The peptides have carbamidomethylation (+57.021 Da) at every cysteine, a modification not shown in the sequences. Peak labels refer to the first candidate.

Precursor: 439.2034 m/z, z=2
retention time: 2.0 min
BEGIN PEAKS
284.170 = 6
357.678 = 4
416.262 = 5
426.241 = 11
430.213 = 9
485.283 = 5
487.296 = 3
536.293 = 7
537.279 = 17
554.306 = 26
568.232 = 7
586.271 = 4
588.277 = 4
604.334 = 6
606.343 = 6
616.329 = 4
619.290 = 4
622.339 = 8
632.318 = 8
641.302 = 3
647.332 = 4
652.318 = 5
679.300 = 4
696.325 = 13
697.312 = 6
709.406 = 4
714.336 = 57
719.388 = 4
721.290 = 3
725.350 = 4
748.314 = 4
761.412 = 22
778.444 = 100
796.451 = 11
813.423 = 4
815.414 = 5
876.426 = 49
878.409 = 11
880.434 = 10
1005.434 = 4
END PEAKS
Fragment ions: 284.170 (y2), 426.241 (y4), 554.306 (y5), 714.336 (y6), 357.678 (y6^2+), 537.279 (y5-NH3), 697.312 (y6-NH3)
First choice: YCQAAHK
ID confidence: very high, 99%
Modifications: only the fixed ones | Elemental formula: C37H56N12O11S | Error: +1.2 ppm | Intensity explained: 27% | Protein: TBC1 domain family member 24 (Tbc1d24, Q3UUG6) | Protein positions: 190-196 | Taxon: Mus musculus | Neutral mass: 876.392 Da | Residues whose order the peaks leave open: H6-K7

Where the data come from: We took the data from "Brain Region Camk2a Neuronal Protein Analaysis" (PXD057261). The sample was prepared from Mus musculus. Camk2a+ excitatory neurons in mice were labelled in vivo with a cell-type-specific BONCAT tool (mutant PheRS expressed under Camk2a-Cre), brain regions were dissected, and labelled nascent proteins were enriched and analysed by LC-MS. These runs compare cortex from a BONCAT transgenic mouse with a wild-type background control to identify labelled neuronal proteins. Enzyme: trypsin. MS/MS acquired on timsTOF Pro.